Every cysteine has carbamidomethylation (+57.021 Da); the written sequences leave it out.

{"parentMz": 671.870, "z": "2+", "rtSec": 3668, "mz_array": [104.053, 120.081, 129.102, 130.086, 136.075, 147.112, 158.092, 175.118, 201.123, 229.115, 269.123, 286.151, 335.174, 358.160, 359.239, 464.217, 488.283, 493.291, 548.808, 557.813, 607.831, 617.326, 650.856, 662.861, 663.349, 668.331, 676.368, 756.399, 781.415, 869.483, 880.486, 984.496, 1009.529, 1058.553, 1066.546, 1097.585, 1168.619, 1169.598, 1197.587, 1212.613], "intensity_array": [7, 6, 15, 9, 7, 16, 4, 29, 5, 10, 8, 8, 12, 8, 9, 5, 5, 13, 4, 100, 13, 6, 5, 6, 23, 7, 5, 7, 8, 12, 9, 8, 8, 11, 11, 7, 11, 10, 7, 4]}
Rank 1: LDEVLREELAR
ID confidence: 0.99
Other candidates: none found
Mods: none; Chemical formula: C57H99N17O20; Calculated mass: 1341.7252 Da; Intensity explained: 59%; Backbone bonds with an ion: 7 of 10; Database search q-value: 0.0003; Source protein: SAP domain-containing protein (AXG93_4363s1020, A0A176W2N2); Protein's organism: Marchantia polymorpha; Neutral mass: 1341.725 Da; Residues the ladder does not order: L1-D2, V4-R6
Assignments: 175.118 = y1, 359.239 = y3, 488.283 = y4, 617.326 = y5, 493.291 = y8 2+, 557.813 = y9 2+, 229.115 = b2, 358.160 = b3, 984.496 = b8, 1097.585 = b9, 1168.619 = b10, 158.092 = y1-NH3, 756.399 = y6-NH3, 869.483 = y7-NH3, 548.808 = y9-H2O 2+, 1212.613 = y10-NH3, 201.123 = a2, 662.861 = p-H2O 2+, 663.349 = p-NH3 2+
Another precursor seems to contribute: ERPIGDLVEGMK (2+, m/z 672.35): 147.112 = y1, 286.151 = b2, 335.174 = y3, 464.217 = y4, 668.331 = b6, 676.368 = y6, 781.415 = b7, 880.486 = b8, 1009.529 = b9, 1058.553 = y10, 1066.546 = b10, 1197.587 = b11

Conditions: The sample comes from Marchantia polymorpha. Experimental condition: run type: fraction series; material: thallus with rhizoids; pooled conditions: Tak-1, Tak-2, Mpfer-1, Mpmri-1; extract: strong cation exchange fractionation; fraction: SCX fraction 8. Enzyme used for proteolysis: trypsin. The instrument was Q Exactive Plus, and the fragmentation method was HCD.